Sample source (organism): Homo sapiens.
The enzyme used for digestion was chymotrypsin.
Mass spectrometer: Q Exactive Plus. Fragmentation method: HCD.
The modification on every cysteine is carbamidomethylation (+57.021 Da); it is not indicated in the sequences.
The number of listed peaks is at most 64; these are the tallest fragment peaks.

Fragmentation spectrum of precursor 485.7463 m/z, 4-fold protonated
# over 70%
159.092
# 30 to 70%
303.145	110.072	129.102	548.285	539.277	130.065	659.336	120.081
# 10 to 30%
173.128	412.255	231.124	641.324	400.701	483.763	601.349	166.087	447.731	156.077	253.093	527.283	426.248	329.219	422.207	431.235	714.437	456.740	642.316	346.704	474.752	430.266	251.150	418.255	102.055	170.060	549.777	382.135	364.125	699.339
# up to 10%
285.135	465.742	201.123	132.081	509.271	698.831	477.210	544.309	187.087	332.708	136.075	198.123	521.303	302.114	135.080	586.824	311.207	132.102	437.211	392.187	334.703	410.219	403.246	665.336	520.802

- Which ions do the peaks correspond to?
  Imm-W = 159.092, y2 = 303.145, Imm-H = 110.072, y9(2+) = 548.285, y9-H2O(2+) = 539.277, b6 = 659.336, Imm-F = 120.081, b4-H2O = 412.255, y10(2+) = 641.324, y8(2+) = 483.763, y5 = 601.349, y1 = 166.087, DH internal = 253.093, b5-NH3 = 527.283, y7(2+) = 426.248, b3 = 329.219, y3 = 431.235, y6 = 714.437, b6-NH3 = 642.316, y8-H2O(2+) = 474.752, b4 = 430.266, HL internal = 251.150, Imm-E = 102.055, EDH internal = 382.135, EDH-H2O internal = 364.125, y11(2+) iso1 = 699.339, y2-H2O = 285.135, y5(3+) = 201.123, y11(2+) = 698.831, b5 = 544.309, b2-H2O = 198.123, DW internal = 302.114, b3-H2O = 311.207

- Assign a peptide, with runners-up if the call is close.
  1. KSLTNDWEDHLAVKHF (0.99)

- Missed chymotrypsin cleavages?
  Total missed: 3 (after L3, W7 and L11).

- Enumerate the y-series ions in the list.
  y1, y2, y3, y5, y6, y7, y8, y9, y10 and y11.